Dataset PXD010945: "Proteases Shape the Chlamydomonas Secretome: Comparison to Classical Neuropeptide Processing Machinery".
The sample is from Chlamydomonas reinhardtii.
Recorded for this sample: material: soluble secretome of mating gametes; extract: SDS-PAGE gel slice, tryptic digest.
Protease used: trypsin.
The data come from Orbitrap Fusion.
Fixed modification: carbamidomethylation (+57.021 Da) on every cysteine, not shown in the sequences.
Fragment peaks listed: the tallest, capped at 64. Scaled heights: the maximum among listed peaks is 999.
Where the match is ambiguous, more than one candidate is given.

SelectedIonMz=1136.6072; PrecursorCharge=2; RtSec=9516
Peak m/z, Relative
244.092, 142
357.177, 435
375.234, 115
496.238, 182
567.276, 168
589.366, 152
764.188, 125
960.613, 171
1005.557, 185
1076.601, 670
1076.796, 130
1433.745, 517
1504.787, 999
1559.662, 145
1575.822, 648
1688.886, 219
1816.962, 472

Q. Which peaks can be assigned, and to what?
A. b2 = 244.092, b3 = 357.177, y3 = 375.234, b5-NH3 = 496.238, b6-NH3 = 567.276, y5 = 589.366, y9 = 1005.557, y10 = 1076.601, y13 = 1433.745, y14 = 1504.787, y15 = 1575.822, y18 = 1816.962

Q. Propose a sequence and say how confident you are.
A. QDLVGALAADEIASTLDLTSIR (confidence 99%)

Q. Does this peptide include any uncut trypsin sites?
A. Missed sites: 0.

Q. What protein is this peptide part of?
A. ADP-ribosylation factor-like protein 3 (ARL3, A8ISN6), residues 127 to 148.

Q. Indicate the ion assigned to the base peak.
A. That's y14 at m/z 1504.787, in other words the last 14 residues (ADEIASTLDLTSIR), charge 1+.